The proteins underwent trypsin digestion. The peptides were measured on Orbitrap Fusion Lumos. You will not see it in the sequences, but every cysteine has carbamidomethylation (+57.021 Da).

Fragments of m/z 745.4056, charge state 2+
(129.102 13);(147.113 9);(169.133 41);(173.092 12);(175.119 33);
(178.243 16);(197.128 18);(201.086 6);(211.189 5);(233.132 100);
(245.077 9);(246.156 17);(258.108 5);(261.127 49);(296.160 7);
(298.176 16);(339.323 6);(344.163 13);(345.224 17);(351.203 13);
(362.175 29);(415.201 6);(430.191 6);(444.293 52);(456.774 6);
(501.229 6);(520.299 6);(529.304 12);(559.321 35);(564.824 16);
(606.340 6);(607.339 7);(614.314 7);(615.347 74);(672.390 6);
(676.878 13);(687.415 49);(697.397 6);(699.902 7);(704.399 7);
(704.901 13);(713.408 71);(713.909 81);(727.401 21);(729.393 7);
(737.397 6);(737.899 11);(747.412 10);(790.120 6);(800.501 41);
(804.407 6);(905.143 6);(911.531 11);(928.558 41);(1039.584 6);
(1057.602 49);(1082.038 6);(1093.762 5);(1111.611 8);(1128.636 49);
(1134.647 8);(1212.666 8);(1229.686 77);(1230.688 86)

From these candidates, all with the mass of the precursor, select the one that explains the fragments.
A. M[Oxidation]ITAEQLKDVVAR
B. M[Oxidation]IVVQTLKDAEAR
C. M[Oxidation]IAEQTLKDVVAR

Answer: A
Matching b and y ions: 16 for A, 5 for B and 10 for C.

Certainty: secure
Matched peaks: 173.09 internal TA | 175.12 y1 | 197.13 b2-CH4SO | 201.09 internal AE | 233.13 a2 | 246.16 y2 | 258.11 internal EQ | 261.13 b2 | 298.18 b3-CH4SO | 344.16 b3-H2O | 345.22 y3 | 362.18 b3 | 415.20 b4-H2O | 430.19 internal TAEQ | 444.29 y4 | 520.30 y9-H2O++ | 529.30 y9++ | 559.32 y5 | 564.82 y10++ | 606.34 y11-H2O++ | 614.31 b11-NH3++ | 615.35 y11++ | 687.42 y6 | 713.41 prec-CH4SO++ | 713.91 prec-CH4SO++ M+1 | 800.50 y7 | 911.53 y8-NH3 | 928.56 y8 | 1039.58 y9-H2O | 1057.60 y9 | 1111.61 y10-NH3 | 1128.64 y10 | 1212.67 y11-NH3 | 1229.69 y11 | 1230.69 y11 M+1